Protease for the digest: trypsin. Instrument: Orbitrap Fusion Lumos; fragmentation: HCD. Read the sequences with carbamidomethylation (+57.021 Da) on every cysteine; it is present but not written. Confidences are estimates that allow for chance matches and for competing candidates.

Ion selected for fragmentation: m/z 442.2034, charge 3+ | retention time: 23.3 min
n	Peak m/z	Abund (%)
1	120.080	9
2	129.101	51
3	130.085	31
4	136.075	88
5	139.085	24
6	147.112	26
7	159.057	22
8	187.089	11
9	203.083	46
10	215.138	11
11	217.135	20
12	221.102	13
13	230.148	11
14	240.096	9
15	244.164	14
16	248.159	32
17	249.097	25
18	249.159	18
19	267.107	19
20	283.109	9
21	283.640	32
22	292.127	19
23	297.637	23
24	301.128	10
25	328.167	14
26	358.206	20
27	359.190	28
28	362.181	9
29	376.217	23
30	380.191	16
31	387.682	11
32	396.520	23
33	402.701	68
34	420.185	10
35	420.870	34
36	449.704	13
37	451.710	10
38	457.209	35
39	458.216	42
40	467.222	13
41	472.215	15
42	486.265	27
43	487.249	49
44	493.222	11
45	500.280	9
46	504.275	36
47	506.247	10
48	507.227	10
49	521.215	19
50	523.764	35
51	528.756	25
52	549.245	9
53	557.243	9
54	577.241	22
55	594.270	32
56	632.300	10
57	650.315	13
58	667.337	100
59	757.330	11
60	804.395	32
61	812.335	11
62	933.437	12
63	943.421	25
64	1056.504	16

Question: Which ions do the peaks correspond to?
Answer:
m/z 129.101: y1-H2O
m/z 130.085: y1-NH3
m/z 136.075: imm(Y)
m/z 147.112: y1
m/z 230.148: y2-H2O
m/z 248.159: y2
m/z 249.097: int. EH-H2O
m/z 267.107: int. EH
m/z 292.127: int. YQ
m/z 301.128: int. HY
m/z 328.167: b3-CH4SO
m/z 358.206: y3-H2O
m/z 359.190: y3-NH3
m/z 362.181: int. LEH-H2O
m/z 376.217: y3
m/z 380.191: int. LEH
m/z 402.701: y6++
m/z 420.185: int. YQQ
m/z 420.870: parent-CH4SO+++
m/z 457.209: b4-CH4SO
m/z 458.216: y7-H2O++
m/z 467.222: y7++
m/z 486.265: y4-H2O
m/z 487.249: y4-NH3
m/z 504.275: y4
m/z 523.764: y8++
m/z 557.243: int. HYQQ
m/z 594.270: b5-CH4SO
m/z 650.315: y5-NH3
m/z 667.337: y5
m/z 757.330: b6-CH4SO
m/z 804.395: y6
m/z 933.437: y7

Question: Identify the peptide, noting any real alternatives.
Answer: M[Oxidation]MLEHYQQTK (confidence 85%) or MM[Oxidation]LEHYQQTK (confidence 10%)
Same sequence; the site is what is uncertain.

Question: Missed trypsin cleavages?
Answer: None present.